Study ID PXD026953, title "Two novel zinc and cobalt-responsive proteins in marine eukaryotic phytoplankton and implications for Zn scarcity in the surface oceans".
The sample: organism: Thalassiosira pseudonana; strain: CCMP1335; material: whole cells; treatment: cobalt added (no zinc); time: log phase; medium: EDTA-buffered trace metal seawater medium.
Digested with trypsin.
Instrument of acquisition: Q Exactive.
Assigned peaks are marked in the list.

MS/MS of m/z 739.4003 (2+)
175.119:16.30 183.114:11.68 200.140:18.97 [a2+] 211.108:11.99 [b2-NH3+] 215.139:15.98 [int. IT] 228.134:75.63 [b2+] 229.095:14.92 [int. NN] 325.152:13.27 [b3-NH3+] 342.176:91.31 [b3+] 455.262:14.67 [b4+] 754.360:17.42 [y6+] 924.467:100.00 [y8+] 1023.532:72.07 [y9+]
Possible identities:
1. LNNIVGITDDYIK, probability 0.90
Modifications: none; Molecular formula: C66H108N16O22; Matched intensity: 94%; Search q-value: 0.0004; Precursor neutral mass: 1476.786 Da; Stretches of unproven order: L1-N2, G6-I7, T8-K13